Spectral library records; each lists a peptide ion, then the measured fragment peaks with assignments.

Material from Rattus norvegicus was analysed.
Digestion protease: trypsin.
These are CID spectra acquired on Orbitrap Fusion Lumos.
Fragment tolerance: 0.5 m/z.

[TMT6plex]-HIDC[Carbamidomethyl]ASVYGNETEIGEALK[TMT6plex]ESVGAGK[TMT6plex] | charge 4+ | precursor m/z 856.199
(376.26, 5) = y1+
(433.35, 17) = y2+
(434.33, 3) = y2+ M+1
(448.33, 2)
(497.81, 3)
(504.36, 7) = y3+
(560.33, 3)
(561.38, 61) = y4+
(562.36, 12) = y4+ M+1
(588.37, 2)
(617.33, 4)
(642.48, 2) = y5-H2O+
(660.38, 5) = y5+
(673.94, 3)
(692.01, 2)
(718.11, 9)
(728.40, 2)
(738.53, 4)
(747.45, 2) = y6+
(755.84, 3)
(774.47, 2)
(802.68, 4)
(835.76, 2)
(840.32, 5)
(840.98, 2)
(843.34, 2)
(844.25, 3)
(845.15, 3)
(847.46, 7)
(876.49, 2) = y7+
(886.66, 2)
(892.79, 80) = b20+++
(894.23, 2)
(910.09, 16) = b14++
(910.91, 2)
(915.77, 44)
(921.83, 23) = b21+++
(926.49, 2)
(938.37, 3)
(939.17, 4)
(942.99, 3)
(945.52, 3)
(948.66, 100)
(949.27, 40)
(954.60, 12) = b22+++
(955.26, 5)
(967.83, 3)
(973.83, 39) = b23+++ or y15++
(974.77, 4)
(978.31, 6)
(979.19, 3)
(997.56, 54) = b24+++
(1003.13, 7) = b16++
(1006.89, 5)
(1016.32, 14) = b25+++
(1016.98, 4)
(1038.79, 15) = y16++ or b17++
(1063.35, 2)
(1095.27, 20) = b18++
(1096.16, 5)
(1103.66, 4)
(1124.34, 3) = y18++
(1205.89, 4) = y19++
(1273.91, 2) = b19++
ID confidence: confident

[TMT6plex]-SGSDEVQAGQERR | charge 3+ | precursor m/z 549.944
(165.98, 4)
(323.43, 4)
(414.32, 3)
(436.01, 7)
(443.13, 3)
(455.84, 7)
(458.92, 3)
(460.04, 3)
(461.86, 5)
(471.46, 3)
(472.23, 30) = y8++
(474.04, 5)
(491.86, 3)
(493.22, 3) = b8-H2O++
(495.88, 10)
(496.62, 3)
(506.26, 3)
(508.49, 4)
(509.17, 6)
(510.39, 3)
(511.34, 5)
(513.78, 11)
(516.65, 3)
(518.09, 69)
(518.86, 13)
(520.38, 6)
(521.37, 3)
(522.42, 6)
(524.94, 4)
(527.98, 10) = y9-H2O++
(529.81, 10)
(530.89, 8)
(531.84, 100)
(532.89, 16)
(536.89, 26) = y9++
(538.25, 4)
(539.25, 7)
(540.81, 43)
(541.82, 5)
(544.11, 19) = prec-H2O+++
(544.92, 3)
(567.77, 22)
(576.23, 20) = b4+
(585.48, 6)
(628.26, 10) = y5-NH3+
(645.51, 3)
(658.38, 12)
(666.27, 5) = y12++
(688.70, 4)
(699.29, 7)
(700.52, 3)
(705.22, 27) = b5+
(706.31, 6) = b5+ M+1
(723.28, 4)
(737.43, 13) = b12++
(738.49, 4)
(745.16, 5)
(746.06, 23)
(747.31, 6)
(804.32, 8) = b6+
(827.37, 7) = y7-NH3+
(924.38, 4)
(1317.74, 8) = b11+
(1318.51, 4)
ID confidence: confident

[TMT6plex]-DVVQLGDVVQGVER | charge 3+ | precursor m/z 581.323
(286.12, 4) = y2-H2O+
(304.18, 7) = y2+
(336.31, 4)
(357.80, 14)
(376.32, 15)
(377.23, 5)
(392.81, 11) = b5++
(403.19, 3) = y3+
(421.19, 7)
(458.60, 4)
(460.27, 34) = y4+
(461.22, 4) = y4+ M+1
(475.25, 9)
(476.36, 4)
(478.84, 17) = b7++
(479.54, 6)
(489.41, 3)
(490.43, 9)
(491.27, 3)
(502.08, 3)
(504.16, 4)
(510.36, 3)
(514.48, 9)
(515.28, 12) = a3+
(528.37, 100) = b8++
(531.79, 3)
(536.40, 4) = y10++
(537.51, 6)
(543.28, 7) = b3+
(545.51, 7)
(550.63, 4)
(553.44, 4)
(558.21, 5)
(559.32, 4)
(563.18, 9)
(564.04, 9)
(564.86, 10)
(569.11, 7)
(570.15, 14)
(571.46, 8)
(572.49, 34)
(575.35, 5)
(588.32, 14) = y5+
(589.28, 6) = y5+ M+1
(625.55, 11)
(642.00, 8)
(670.46, 15) = b11++
(671.36, 15) = b4+
(672.35, 5) = b4+ M+1
(676.14, 4)
(686.38, 4)
(687.36, 32) = y6+
(688.29, 4) = y6+ M+1
(714.46, 7)
(720.02, 20) = b12++
(784.54, 9) = b5+ or b13++
(785.41, 6)
(786.36, 11) = y7+
(901.53, 4) = y8+
(956.51, 14) = b7+
(957.45, 6) = b7+ M+1
(958.45, 5)
(1029.58, 6)
(1055.60, 6) = b8+
ID confidence: confident

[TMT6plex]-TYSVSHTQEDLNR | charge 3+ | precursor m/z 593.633
(230.13, 1)
(402.21, 8) = y3+
(403.13, 1) = y3+ M+1
(409.23, 3)
(438.54, 2)
(439.28, 1)
(443.73, 4) = b6-H2O++
(444.38, 2)
(452.81, 5) = b6++
(473.35, 1)
(480.18, 7)
(481.42, 4)
(489.41, 2)
(494.46, 4)
(497.65, 3)
(498.42, 1)
(503.41, 10) = b7++
(506.98, 5)
(517.23, 3) = y4+
(541.54, 2)
(545.01, 1)
(550.49, 3)
(553.44, 1)
(558.41, 3)
(562.05, 3)
(567.35, 4) = b8++
(572.51, 3)
(573.31, 2)
(576.06, 1)
(577.92, 2)
(579.21, 2)
(581.96, 22)
(582.89, 1)
(585.09, 1)
(587.23, 1)
(587.84, 100) = prec-H2O+++
(589.01, 2)
(623.25, 1)
(631.99, 4) = b9++
(646.31, 5) = y5+
(647.28, 1) = y5+ M+1
(680.51, 10) = b4+ or b10-H2O++
(681.43, 3)
(689.55, 14) = b10++
(690.61, 1)
(749.41, 3) = b5-H2O+
(750.34, 1) = b5-H2O+ M+1
(757.25, 1)
(767.40, 10) = b5+
(768.33, 3) = b5+ M+1
(774.35, 8) = y6+
(775.28, 3) = y6+ M+1
(793.85, 2)
(794.85, 1)
(803.10, 3) = b12++
(811.24, 3)
(812.08, 2)
(875.36, 11) = y7+
(876.34, 5) = y7+ M+1
(877.34, 1)
(904.51, 1)
(1012.46, 1) = y8+
(1028.53, 1)
(1029.57, 2)
ID confidence: confident